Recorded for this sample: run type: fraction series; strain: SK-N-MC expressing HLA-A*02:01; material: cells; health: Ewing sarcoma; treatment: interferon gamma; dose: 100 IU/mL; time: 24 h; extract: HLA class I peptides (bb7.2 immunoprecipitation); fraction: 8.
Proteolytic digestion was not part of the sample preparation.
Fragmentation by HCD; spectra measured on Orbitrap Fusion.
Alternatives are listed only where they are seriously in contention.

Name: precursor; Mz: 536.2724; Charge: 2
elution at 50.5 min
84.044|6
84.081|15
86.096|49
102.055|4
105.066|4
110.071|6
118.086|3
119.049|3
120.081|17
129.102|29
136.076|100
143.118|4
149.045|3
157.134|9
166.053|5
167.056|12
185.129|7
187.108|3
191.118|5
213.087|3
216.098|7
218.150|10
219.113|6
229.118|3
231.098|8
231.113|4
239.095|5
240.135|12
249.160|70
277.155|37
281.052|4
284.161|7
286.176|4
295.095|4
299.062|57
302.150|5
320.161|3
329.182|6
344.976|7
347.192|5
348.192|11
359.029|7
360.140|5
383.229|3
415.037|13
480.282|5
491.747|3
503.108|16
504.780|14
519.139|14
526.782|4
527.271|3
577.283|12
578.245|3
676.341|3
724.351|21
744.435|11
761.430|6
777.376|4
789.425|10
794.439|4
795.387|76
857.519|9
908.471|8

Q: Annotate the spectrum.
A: 84.044 [immonium E-H2O] | 84.081 [immonium K-NH3] | 86.096 [immonium L/I] | 102.055 [immonium E] | 120.081 [immonium F] | 136.076 [immonium Y] | 157.134 [LA-CO internal] | 185.129 [LA internal] | 191.118 [AF-CO internal] | 213.087 [TE-H2O internal] | 218.150 [y2] | 219.113 [AF internal] | 231.098 [TE internal] | 249.160 [a2] | 277.155 [b2] | 302.150 [AFT-H2O internal] | 320.161 [AFT internal] | 329.182 [y3-H2O] | 347.192 [y3] | 348.192 [b3] | 360.140 [TEE internal] | 491.747 [b8^2] | 527.271 [p-H2O^2] | 577.283 [y5] | 724.351 [y6] | 777.376 [y7-H2O] | 795.387 [y7] | 908.471 [y8]

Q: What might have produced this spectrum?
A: YLAFTEEKA
Certainty: 0.99

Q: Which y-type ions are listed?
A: y2, y3, y5, y6, y7 and y8.